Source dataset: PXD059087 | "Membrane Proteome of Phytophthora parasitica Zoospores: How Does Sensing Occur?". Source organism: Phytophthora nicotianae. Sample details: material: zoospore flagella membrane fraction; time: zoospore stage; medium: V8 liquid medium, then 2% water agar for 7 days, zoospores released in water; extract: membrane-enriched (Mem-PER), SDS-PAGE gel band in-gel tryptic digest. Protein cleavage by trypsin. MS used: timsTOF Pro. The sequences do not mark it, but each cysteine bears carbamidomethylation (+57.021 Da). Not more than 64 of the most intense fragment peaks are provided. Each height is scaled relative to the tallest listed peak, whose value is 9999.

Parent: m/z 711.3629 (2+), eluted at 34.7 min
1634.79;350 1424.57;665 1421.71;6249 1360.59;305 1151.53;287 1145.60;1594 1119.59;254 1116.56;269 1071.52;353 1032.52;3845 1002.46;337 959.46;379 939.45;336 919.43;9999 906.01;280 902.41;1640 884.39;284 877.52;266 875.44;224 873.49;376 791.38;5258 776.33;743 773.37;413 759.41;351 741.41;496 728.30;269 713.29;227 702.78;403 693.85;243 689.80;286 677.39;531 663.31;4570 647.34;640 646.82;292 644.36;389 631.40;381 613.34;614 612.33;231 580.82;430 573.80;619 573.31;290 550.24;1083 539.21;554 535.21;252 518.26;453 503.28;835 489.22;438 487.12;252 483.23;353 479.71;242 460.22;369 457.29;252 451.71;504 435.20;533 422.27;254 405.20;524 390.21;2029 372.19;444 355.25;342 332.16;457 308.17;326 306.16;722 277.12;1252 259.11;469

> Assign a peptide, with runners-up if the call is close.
{"EFLIQQLDEMR": "firm"}

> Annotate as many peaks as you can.
259.11  b(2)-H2O
277.12  b(2)
306.16  y(2)
332.16  y(5) 2+
372.19  b(3)-H2O
390.21  b(3)
435.20  y(3)
451.71  y(7)-NH3 2+
460.22  y(7) 2+
503.28  b(4)
550.24  y(4)
573.31  y(9) 2+
613.34  b(5)-H2O
663.31  y(5)
759.41  b(6)
773.37  y(6)-H2O
791.38  y(6)
902.41  y(7)-NH3
919.43  y(7)
1032.52  y(8)
1116.56  b(9)
1145.60  y(9)
1421.71  precursor

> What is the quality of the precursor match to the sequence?
Since the calculated m/z is 711.3583, the error works out to +6.5 ppm.

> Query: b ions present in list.
b2, b3, b4, b6 and b9.